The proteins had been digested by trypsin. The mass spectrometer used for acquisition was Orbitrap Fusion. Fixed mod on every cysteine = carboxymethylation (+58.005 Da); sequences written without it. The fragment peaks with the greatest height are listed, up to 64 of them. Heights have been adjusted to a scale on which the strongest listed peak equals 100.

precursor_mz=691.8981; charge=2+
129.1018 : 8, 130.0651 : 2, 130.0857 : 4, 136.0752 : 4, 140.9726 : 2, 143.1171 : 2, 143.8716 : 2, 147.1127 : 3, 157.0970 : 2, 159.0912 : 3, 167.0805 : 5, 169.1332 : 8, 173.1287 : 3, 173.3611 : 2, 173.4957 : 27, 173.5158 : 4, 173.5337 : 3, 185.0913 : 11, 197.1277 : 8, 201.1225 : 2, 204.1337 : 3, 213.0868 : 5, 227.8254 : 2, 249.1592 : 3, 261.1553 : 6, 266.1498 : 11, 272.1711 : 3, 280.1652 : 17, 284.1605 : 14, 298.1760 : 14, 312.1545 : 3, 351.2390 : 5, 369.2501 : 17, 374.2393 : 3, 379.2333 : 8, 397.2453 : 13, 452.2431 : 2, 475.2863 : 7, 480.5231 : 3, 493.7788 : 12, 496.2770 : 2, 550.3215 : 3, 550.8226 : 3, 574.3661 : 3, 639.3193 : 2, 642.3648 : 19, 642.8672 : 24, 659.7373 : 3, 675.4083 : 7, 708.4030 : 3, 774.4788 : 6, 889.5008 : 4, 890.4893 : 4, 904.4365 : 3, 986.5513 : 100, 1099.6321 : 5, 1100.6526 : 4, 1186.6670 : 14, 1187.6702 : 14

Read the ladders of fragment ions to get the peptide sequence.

Precursor neutral mass is 1381.782 Da (m/z 691.8981, charge state 2+).

y ladder from the C-terminus, baseline water + proton = 19.018:
y1 147.1127: +128.0949 = K
y2 204.1337: +57.0210 = G
y3 261.1553: +57.0216 = G
y4 374.2393: +113.0840 = L/I
y5 475.2863: +101.0470 = T
y7 675.4083: +200.1220 = a gap that fits L/I + S, or T + V (order open)
y8 774.4788: +99.0705 = V
y9 889.5008: +115.0220 = D
y10 986.5513: +97.0505 = P
y11 1099.6321: +113.0808 = L/I
y12 1186.6670: +87.0349 = S
Whole peptide (MH+) minus the last y ion: 196.12 = a gap that fits P + V (order open)

The b ions, taken from the N-terminus, build up from a proton (1.007):
b2 197.1277: +196.1204 = a gap that fits P + V (order open)
b3 284.1605: +87.0328 = S
b4 397.2453: +113.0848 = L/I

These singly charged ions give only part of the sequence: <196.1204>SLPDV<200.1220>TLGGK. I and L are not distinguished.

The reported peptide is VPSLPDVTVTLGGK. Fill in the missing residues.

196.1204: VP, 196.121 by calculation
200.1220: TV, 200.116 by calculation
Peptide mass: 1381.782 Da (calculated).

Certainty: very high, 99%
Fragment assignments:
129.1018,y1-18
130.0857,y1-17
147.1127,y1
157.0970,internal PS-28
167.0805,internal PS-18
169.1332,a2
173.1287,internal SL-28
185.0913,internal PS
197.1277,b2
201.1225,internal SL
204.1337,y2
213.0868,internal PD
261.1553,y3
266.1498,b3-18
280.1652,internal PSL-18
284.1605,b3
298.1760,internal PSL
312.1545,internal PDV
369.2501,a4
374.2393,y4
379.2333,b4-18
397.2453,b4
475.2863,y5
493.7788,y10(2+)
550.3215,y11(2+)
550.8226,y11(2+)+i
642.3648,y13(2+)
642.8672,y13(2+)+i
675.4083,y7
774.4788,y8
889.5008,y9
890.4893,b9-18
986.5513,y10
1099.6321,y11
1186.6670,y12
1187.6702,y12+i